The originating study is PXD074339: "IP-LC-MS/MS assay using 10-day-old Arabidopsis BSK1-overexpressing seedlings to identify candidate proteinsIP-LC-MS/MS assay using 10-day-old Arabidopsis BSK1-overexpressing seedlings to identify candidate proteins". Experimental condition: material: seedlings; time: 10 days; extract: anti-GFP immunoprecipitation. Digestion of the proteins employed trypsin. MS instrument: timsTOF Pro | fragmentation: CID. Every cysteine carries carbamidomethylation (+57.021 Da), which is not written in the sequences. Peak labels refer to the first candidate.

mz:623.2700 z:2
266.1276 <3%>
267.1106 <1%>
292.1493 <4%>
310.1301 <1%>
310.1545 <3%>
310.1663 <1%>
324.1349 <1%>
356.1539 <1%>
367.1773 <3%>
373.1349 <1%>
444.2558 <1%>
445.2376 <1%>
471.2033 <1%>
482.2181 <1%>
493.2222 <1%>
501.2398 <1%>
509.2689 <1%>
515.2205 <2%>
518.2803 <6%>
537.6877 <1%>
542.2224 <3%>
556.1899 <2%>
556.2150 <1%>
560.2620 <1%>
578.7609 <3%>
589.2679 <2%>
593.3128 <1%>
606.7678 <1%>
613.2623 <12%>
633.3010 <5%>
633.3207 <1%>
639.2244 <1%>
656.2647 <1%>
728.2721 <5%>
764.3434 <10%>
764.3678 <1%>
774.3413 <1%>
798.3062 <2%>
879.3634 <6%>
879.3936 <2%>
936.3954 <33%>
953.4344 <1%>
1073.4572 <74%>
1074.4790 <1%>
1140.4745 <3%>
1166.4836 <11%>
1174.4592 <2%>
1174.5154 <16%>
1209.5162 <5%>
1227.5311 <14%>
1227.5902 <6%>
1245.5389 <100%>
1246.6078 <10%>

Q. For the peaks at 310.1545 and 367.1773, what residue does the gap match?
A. Taking the difference yields 57.0228, in agreement with glycine (G), residue mass 57.0215.

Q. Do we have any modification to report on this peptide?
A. No, nothing to report.

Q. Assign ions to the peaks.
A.
* 1245.5389 = precursor
* 1073.4572 = y_9
* 936.3954 = y_8
* 1174.5154 = y_10
* 764.3434 = y_6
* 879.3634 = y_7
* 518.2803 = y_4
* 633.3010 = y_5
* 728.2721 = b_7
* 310.1545 = b_3
* 367.1773 = b_4
* 501.2398 = y_4-NH3

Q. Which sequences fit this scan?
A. ATHGDMDQNTR, probability 99%

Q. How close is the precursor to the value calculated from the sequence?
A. Theoretical m/z = 623.2675, thus error = +4.1 ppm.

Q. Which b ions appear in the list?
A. b3, b4 and b7.

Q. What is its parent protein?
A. Eukaryotic initiation factor 4A-1 (EIF4A1, P41376), residues 307 to 317 (shared; other genes: 7).

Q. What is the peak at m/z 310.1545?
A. What appears at m/z 310.1545 is b_3, namely the first 3 residues (ATH), charge 1+.